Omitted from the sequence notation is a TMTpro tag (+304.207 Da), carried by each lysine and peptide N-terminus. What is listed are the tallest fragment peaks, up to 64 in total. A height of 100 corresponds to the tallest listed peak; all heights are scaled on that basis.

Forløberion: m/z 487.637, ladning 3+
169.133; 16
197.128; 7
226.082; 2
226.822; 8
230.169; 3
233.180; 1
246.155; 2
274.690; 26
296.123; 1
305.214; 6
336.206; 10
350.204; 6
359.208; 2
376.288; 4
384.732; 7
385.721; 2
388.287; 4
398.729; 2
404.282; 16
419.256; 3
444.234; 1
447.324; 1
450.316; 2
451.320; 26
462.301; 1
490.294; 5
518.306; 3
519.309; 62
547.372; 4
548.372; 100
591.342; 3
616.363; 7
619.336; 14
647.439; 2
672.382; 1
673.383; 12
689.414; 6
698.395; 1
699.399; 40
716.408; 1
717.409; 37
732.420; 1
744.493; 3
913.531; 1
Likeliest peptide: VDPTPVPK (almost certain)
Modifications: only the fixed ones
Monoisotopic mass: 1459.8896 Da
Backbone bonds with an ion: 7 of 7
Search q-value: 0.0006
Protein match: Protease (Bd1077, Q6MNZ5)
Species: Bdellovibrio bacteriovorus
Observed mass: 1459.889 Da
Termini: one end was not made by the enzyme
Ion assignments: int. PV-28 = 169.133, int. PV = 197.128, y2^2 = 274.690, cleaved tag = 305.214, a1 = 376.288, b1 = 404.282, y1 = 451.320, b2 = 519.309, y2 = 548.372, b3 = 616.363, y3 = 647.439, a4 = 689.414, b4-18 = 699.399, b4 = 717.409, y4 = 744.493, b6 = 913.531

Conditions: Digestion of the proteins employed trypsin. Instrument for these spectra: Orbitrap Fusion Lumos.